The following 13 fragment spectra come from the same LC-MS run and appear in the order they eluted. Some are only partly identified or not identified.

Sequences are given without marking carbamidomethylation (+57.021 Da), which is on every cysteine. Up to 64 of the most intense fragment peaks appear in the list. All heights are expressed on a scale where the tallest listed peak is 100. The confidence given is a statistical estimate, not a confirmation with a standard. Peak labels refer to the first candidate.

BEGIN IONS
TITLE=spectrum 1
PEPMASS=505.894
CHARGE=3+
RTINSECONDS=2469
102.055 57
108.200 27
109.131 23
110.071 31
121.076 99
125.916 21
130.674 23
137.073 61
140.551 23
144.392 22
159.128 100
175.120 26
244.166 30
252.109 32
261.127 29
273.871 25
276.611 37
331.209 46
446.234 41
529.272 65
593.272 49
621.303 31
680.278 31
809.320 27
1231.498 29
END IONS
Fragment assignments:
- imm(E), 102.06
- imm(H), 110.07
- y1, 175.12
- b2, 252.11
- b5²⁺, 276.61
- y3, 331.21
- y4, 446.23
- y5-CH4SO, 529.27
- y5, 593.27
- b6, 680.28
- b7, 809.32
Assignment: HNEGNQELM[+15.9949]DGVR picked at isotope +1
Reliability: 99%

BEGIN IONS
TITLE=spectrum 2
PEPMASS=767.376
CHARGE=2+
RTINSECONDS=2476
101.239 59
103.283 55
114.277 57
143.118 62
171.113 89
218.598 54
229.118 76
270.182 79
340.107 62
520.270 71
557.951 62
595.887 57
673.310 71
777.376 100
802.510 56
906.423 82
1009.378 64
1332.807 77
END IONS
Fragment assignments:
- a2, 143.12
- b2, 171.11
- int(VE), 229.12
- b3, 270.18
- y6, 520.27
- y8, 777.38
- y9, 906.42
Assignment: AVVETQEQEGGSTAK
Reliability: 90%

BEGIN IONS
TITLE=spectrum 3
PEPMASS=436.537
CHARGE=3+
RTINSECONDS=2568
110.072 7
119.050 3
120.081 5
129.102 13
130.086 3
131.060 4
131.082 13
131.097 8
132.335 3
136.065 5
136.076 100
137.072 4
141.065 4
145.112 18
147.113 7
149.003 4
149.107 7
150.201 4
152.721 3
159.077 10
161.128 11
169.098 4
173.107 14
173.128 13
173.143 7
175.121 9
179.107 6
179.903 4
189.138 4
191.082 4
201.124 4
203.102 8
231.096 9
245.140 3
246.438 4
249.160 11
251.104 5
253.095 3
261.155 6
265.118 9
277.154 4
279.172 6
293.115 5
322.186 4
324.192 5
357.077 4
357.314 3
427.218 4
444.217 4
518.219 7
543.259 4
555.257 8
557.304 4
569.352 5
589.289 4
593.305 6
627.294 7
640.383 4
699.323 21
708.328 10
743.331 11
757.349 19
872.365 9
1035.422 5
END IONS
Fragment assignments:
- imm(H), 110.07
- y1-H2O, 129.10
- y1-NH3, 130.09
- a2, 131.08
- imm(Y), 136.08
- b2-H2O, 141.07
- y1, 147.11
- b2, 159.08
- y9²⁺, 518.22
- y5, 543.26
- y7, 743.33
- y8, 872.37
- y9, 1035.42
Assignment: ASLYEAEHDGSK picked at isotope +1
Reliability: 85%

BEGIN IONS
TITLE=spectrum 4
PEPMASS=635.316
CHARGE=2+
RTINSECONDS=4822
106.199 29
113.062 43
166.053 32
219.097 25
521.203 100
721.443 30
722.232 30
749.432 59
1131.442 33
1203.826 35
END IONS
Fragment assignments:
- y1, 166.05
- y5, 521.20
- b7, 749.43
Assignment: EGRPIPVPNSGM[+15.9949]
Reliability: 60%

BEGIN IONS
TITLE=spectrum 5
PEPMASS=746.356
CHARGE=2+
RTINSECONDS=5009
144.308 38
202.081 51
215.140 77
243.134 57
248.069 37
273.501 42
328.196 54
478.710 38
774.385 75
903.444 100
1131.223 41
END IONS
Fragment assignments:
- a2, 215.14
- b2, 243.13
- int(SC), 248.07
- y7, 774.39
- y8, 903.44
Assignment: LESCVEAEQEGLK
Reliability: 85%

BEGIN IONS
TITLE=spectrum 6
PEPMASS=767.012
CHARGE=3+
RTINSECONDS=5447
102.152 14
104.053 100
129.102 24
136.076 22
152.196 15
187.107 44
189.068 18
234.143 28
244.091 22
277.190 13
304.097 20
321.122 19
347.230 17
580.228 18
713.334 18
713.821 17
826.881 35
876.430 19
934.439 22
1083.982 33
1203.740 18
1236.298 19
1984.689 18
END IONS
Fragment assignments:
- imm(M), 104.05
- y1-H2O, 129.10
- b2, 189.07
- y2, 234.14
- int(DQ), 244.09
- b3, 304.10
- y3, 347.23
- y14²⁺, 826.88
- y15²⁺, 876.43
- y19²⁺, 1083.98
Assignment: MGDQDVEVTEEKM[+15.9949]DEAQLSK picked at isotope +1
Reliability: 90%

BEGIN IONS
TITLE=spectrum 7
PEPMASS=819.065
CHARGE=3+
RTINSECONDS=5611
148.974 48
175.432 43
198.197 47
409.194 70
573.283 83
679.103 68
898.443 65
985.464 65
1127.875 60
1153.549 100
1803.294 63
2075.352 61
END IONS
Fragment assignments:
- y7²⁺, 409.19
- b5, 573.28
- b8, 898.44
- y9, 985.46
- y11, 1153.55
Assignment: KEESVPEVASASSPAPAPM[+15.9949]AEEPK picked at isotope +1
Reliability: 60%

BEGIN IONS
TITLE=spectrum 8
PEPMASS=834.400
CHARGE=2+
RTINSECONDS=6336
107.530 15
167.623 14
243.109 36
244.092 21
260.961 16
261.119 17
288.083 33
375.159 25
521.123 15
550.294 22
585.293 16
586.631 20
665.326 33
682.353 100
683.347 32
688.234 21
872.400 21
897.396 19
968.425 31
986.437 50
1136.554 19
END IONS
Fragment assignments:
- y2-H2O, 243.11
- y2-NH3, 244.09
- y2, 261.12
- b3, 288.08
- y3, 375.16
- int(PPLNQ), 550.29
- y5, 585.29
- y6-NH3, 665.33
- y6, 682.35
- b7, 688.23
- b9-H2O, 897.40
- b10-H2O, 968.43
- b10, 986.44
Assignment: GDDIDGDKVAPPLNQN
Reliability: 90%

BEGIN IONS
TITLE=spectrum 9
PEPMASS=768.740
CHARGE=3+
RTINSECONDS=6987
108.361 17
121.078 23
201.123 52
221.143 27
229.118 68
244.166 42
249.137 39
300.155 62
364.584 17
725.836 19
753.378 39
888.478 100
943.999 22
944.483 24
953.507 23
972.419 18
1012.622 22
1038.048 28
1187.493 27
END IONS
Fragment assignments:
- a2, 201.12
- b2, 229.12
- y2, 244.17
- b3, 300.16
- y16²⁺, 888.48
- y17-H2O²⁺, 944.00
- y17-NH3²⁺, 944.48
- y19²⁺, 1038.05
Assignment: VEAVEPPVETKEEVPPTVEPK picked at isotope +1
Reliability: 60%

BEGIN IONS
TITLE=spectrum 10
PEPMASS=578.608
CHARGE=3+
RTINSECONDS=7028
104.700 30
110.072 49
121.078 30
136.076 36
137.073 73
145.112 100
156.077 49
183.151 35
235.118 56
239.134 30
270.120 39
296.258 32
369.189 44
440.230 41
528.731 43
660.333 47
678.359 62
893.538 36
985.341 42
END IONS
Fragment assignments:
- imm(H), 110.07
- y1, 156.08
- b2, 235.12
- y3, 270.12
- y4, 369.19
- y5, 440.23
- y10²⁺, 528.73
- b7, 678.36
Assignment: HPSLSGVPEGM[+15.9949]WAVGGH
Reliability: 90%

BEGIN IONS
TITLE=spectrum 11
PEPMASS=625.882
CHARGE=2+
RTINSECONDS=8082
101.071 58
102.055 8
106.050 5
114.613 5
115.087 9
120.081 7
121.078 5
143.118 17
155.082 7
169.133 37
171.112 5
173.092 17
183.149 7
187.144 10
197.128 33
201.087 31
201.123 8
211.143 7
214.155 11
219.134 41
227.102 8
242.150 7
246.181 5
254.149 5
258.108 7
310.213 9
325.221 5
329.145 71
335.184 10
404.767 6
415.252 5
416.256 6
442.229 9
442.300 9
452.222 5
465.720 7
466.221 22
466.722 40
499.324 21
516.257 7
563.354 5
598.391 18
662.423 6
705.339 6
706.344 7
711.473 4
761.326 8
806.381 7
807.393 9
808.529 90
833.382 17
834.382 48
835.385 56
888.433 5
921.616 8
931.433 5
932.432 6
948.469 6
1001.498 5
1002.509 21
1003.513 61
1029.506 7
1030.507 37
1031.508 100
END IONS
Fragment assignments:
- imm(Q), 101.07
- imm(E), 102.06
- a2, 173.09
- b2, 201.09
- y2, 246.18
- int(VGP), 254.15
- int(PIV), 310.21
- b3, 329.15
- y8²⁺, 404.77
- b4, 442.23
- y4, 442.30
- y5, 499.32
- int(PIVGPV), 563.35
- y6, 598.39
- y7, 711.47
- y8, 808.53
- y9, 921.62
Assignment: AEQLPIVGPVVK picked at isotope +1
Reliability: 99%

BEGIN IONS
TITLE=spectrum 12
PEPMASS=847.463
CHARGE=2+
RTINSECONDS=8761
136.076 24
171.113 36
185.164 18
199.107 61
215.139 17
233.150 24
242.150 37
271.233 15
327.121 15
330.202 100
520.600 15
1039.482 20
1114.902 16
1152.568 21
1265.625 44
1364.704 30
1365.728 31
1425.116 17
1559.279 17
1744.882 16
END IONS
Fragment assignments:
- int(LG), 171.11
- int(PT), 199.11
- b2, 215.14
- y2, 233.15
- int(QI), 242.15
- y3, 330.20
- b10, 1039.48
- b11, 1152.57
- b12, 1265.63
- b13, 1364.70
Assignment: TLGNASTEHQILVPTL
Reliability: 90%

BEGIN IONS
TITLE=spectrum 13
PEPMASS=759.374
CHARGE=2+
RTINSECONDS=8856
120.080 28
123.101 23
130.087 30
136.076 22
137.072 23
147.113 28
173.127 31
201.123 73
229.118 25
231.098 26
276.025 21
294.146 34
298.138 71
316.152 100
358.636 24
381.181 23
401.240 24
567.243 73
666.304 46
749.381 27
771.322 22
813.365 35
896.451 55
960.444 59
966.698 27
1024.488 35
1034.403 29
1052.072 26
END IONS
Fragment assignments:
- imm(F), 120.08
- y1-NH3, 130.09
- y1, 147.11
- a2, 173.13
- b2, 201.12
- int(DL), 229.12
- y2, 294.15
- b3-H2O, 298.14
- b3, 316.15
- y3, 381.18
- y5, 567.24
- y6, 666.30
- y7-CH4SO, 749.38
- y7, 813.37
- y8-CH4SO, 896.45
- y8, 960.44
Assignment: LSDLQFFVGESM[+15.9949]K picked at isotope +1
Reliability: 99%

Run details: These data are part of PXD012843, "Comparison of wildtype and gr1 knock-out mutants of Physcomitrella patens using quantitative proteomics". Sample: Physcomitrium patens. Sample details: material: protonema; treatment: high light; time: 1 h; mixed genotypes: wild type background (plastid roGFP2 sensor line) and gr1 knockout. The digest was prepared with trypsin. The instrument in this experiment was Q Exactive; ions were fragmented by HCD.